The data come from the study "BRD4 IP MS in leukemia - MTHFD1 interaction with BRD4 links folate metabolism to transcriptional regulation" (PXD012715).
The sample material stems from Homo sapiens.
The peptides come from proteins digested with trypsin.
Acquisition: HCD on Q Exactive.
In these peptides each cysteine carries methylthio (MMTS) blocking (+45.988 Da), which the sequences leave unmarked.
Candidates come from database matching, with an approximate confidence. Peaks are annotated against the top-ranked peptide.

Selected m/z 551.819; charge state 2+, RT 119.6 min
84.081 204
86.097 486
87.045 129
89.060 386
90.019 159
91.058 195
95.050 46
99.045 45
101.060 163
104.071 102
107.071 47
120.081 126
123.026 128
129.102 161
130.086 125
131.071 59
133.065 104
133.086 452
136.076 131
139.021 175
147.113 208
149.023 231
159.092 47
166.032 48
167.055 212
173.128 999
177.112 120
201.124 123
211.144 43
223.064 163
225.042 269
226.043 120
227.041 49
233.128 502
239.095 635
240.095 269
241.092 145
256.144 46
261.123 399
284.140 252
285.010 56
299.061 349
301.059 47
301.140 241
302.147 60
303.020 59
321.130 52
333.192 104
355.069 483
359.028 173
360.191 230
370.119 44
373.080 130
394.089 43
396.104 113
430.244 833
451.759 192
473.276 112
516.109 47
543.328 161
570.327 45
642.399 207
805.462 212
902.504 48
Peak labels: {"147.113": "y1+ +K", "333.192": "y2+ +W", "430.244": "y3+ +P", "543.328": "y4+ +L", "642.399": "y5+ +V", "805.462": "y6+ +Y", "902.504": "y7+ +P", "451.759": "y7++", "201.124": "b2+ +SL", "129.102": "y1-H2O+", "130.086": "y1-NH3+", "173.128": "a2+", "360.191": "internal PYV", "473.276": "internal LPYV", "570.327": "internal PYVLP", "84.081": "immonium K-NH3", "86.097": "immonium L/I", "136.076": "immonium Y", "159.092": "immonium W"}
Peptide call: SLPYVLPWK - very strong
PTMs: none; Calculated mass: 1101.6223 Da; Share of listed intensity explained: 37%; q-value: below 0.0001; Protein: Gametocyte-specific factor 1 (GTSF1, Q8WW33); Species: Homo sapiens